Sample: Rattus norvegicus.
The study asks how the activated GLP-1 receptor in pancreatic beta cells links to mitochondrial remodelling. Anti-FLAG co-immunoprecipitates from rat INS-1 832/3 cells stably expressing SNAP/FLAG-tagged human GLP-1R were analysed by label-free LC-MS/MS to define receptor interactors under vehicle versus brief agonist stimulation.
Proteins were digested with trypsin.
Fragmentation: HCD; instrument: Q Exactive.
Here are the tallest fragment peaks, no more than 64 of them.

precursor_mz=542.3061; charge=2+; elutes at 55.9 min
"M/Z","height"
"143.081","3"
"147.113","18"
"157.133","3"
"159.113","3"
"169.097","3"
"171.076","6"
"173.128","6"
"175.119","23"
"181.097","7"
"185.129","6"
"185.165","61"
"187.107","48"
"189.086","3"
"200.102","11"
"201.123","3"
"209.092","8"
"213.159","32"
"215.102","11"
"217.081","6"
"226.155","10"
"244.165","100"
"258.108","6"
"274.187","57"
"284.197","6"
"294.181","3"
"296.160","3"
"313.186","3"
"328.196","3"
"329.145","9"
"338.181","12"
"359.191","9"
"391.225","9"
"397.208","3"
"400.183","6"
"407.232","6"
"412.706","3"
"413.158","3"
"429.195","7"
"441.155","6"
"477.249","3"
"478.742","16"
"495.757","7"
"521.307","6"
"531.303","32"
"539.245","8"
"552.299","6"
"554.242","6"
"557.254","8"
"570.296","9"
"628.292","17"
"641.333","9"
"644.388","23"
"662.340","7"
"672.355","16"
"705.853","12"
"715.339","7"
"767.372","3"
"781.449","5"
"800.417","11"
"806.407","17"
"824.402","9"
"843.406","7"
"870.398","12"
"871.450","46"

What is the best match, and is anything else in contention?
VLAQEALDPK
Probability: 99%
Alternatives: nothing close

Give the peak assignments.
147.113 [y1+], 185.165 [a2+], 213.159 [b2+], 226.155 [y2-H2O+], 244.165 [y2+], 284.197 [b3+], 313.186 [internal LAQ], 329.145 [internal AQE], 359.191 [y3+], 397.208 [internal ALDP], 400.183 [internal AQEA], 429.195 [internal EALD], 672.355 [y6+], 800.417 [y7+], 871.450 [y8+]
Another precursor seems to contribute: DVDNAYM(ox)IK, 2+, precursor 542.75. Ions: 215.102 [b2+], 407.232 [y3+], 570.296 [y4+], 641.333 [y5+], 870.398 [y7+]